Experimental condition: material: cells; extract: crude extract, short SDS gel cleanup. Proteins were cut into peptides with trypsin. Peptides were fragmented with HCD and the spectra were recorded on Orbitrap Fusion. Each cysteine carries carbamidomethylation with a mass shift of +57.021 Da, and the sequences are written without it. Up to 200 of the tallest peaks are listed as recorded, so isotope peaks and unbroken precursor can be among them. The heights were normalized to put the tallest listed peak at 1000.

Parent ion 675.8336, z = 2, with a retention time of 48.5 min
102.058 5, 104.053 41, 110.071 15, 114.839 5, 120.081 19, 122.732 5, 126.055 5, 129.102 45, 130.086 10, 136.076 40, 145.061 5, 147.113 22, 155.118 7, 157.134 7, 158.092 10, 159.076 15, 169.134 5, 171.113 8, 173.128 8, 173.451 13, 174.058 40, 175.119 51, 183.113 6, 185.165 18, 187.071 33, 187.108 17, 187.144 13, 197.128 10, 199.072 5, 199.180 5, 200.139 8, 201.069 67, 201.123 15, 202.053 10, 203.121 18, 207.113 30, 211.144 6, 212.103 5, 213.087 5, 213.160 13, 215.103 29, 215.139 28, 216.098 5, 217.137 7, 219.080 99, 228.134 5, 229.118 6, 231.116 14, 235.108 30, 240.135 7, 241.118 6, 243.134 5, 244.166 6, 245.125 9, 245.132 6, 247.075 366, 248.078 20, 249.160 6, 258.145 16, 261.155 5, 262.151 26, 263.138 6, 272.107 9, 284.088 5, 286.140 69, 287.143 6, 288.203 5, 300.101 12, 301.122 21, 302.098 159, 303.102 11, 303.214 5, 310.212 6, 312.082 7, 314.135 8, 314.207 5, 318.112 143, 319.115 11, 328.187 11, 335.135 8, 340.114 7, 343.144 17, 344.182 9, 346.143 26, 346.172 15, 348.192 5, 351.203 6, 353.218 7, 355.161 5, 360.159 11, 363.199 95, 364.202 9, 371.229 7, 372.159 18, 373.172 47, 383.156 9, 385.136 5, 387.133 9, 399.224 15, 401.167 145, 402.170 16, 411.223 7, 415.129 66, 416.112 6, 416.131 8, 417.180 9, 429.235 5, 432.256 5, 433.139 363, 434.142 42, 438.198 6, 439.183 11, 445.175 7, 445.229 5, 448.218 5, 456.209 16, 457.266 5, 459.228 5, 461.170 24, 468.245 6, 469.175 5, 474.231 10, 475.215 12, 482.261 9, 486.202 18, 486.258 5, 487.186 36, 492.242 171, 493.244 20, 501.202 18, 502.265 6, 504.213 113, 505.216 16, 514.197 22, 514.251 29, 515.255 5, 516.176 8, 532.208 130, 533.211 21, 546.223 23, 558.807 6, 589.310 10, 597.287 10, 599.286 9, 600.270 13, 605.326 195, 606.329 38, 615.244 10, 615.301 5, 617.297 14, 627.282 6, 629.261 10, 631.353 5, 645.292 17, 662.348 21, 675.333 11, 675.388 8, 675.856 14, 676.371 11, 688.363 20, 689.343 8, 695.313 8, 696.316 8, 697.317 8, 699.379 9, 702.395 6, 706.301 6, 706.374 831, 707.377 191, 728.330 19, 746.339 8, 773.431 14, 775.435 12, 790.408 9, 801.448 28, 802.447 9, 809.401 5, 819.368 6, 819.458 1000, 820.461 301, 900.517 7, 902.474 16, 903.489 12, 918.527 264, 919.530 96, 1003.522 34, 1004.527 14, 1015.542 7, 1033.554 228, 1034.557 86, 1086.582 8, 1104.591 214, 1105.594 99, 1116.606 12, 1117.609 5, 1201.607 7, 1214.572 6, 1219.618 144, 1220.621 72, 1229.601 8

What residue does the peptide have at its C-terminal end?
The residue is arginine (R).

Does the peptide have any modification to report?
No.

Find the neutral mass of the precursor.
By the relation M = (m/z − 1.00728) × 2, M is 1349.653 Da.

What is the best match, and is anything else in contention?
MDADVITIETSR (confidence 99%)

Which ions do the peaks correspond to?
175.119,y1
262.151,y2
363.199,y3
492.242,y4
605.326,y5
706.374,y6
819.458,y7
918.527,y8
1033.554,y9
1104.591,y10
1219.618,y11
247.075,b2
318.112,b3
433.139,b4
532.208,b5
645.292,b6
746.339,b7
158.092,y1-17
245.125,y2-17
346.172,y3-17
474.231,y4-18
475.215,y4-17
688.363,y6-18
689.343,y6-17
801.448,y7-18
900.517,y8-18
1015.542,y9-18
1086.582,y10-18
1201.607,y11-18
300.101,b3-18
415.129,b4-18
514.197,b5-18
627.282,b6-18
728.330,b7-18
219.080,a2
504.213,a5
617.297,a6
159.076,int. DA-28
185.165,int. VI-28
187.071,int. DA
187.108,int. DV-28
187.144,int. IT-28
197.128,int. IT-18
213.160,int. VI
215.103,int. DV
215.139,int. IT
243.134,int. IE
286.140,int. ADV
302.098,int. DAD
314.207,int. VIT
328.187,int. DVI
344.182,int. TIE
399.224,int. ADVI
401.167,int. DADV
429.235,int. DVIT
445.229,int. TIET
457.266,int. ITIE
104.053,immonium M
248.078,b2+i
287.143,int. ADV+i
303.102,int. DAD+i
319.115,b3+i
364.202,y3+i
402.170,int. DADV+i
416.131,b4-18+i
434.142,b4+i
493.244,y4+i
505.216,a5+i
533.211,b5+i
606.329,y5+i
707.377,y6+i
802.447,y7-18+i
820.461,y7+i
919.530,y8+i
1034.557,y9+i
1105.594,y10+i
1220.621,y11+i
Another precursor seems to contribute: AYITEAITHGFK [z=2] - y1 147.113, b2 235.108, b3 348.192, y3 351.203, y5 589.310, y6 702.395, y7 773.431, y8 902.474, y9 1003.522, y10 1116.606